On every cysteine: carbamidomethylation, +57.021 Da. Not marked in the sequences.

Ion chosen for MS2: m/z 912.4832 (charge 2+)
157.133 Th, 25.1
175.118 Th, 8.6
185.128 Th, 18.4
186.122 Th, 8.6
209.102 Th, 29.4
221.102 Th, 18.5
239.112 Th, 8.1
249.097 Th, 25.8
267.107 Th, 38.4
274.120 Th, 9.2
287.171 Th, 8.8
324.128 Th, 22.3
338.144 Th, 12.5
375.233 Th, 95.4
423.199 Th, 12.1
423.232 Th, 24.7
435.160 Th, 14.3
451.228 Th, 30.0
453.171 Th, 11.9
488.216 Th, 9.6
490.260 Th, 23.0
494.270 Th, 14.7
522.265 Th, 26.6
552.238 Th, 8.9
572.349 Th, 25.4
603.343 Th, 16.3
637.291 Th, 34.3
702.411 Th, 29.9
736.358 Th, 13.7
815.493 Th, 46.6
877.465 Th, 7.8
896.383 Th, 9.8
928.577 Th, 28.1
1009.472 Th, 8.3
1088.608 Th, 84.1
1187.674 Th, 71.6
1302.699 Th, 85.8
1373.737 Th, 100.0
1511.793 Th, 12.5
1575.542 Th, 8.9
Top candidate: AIEHADVCILVIDATR[+28.0313]
Certainty: 0.75
Matched peaks:
* 375.233 = y_3+
* 490.260 = y_4+
* 603.343 = y_5+
* 702.411 = y_6+
* 815.493 = y_7+
* 928.577 = y_8+
* 1088.608 = y_9+
* 1187.674 = y_10+
* 1302.699 = y_11+
* 1373.737 = y_12+
* 185.128 = b_2+
* 451.228 = b_4+
* 522.265 = b_5+
* 637.291 = b_6+
* 736.358 = b_7+
* 896.383 = b_8+
* 1009.472 = b_9+
* 186.122 = y_1-NH3+
* 287.171 = y_2-NH3+
* 157.133 = a_2+
* 423.232 = a_4+
* 494.270 = a_5+
* 209.102 = int HA
* 239.112 = int EH-CO
* 249.097 = int EH-H2O
* 267.107 = int EH
* 274.120 = int CI
* 324.128 = int HAD
* 338.144 = int EHA
* 423.199 = int HADV
* 453.171 = int EHAD
* 488.216 = int DVCI

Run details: The sample under study is from Flavobacterium johnsoniae UW101. Recorded for this sample: strain: UW101; material: soluble fraction; extract: SDS-PAGE gel bands, trypsin digest. Enzyme: trypsin. Which instrument? Orbitrap Fusion Lumos.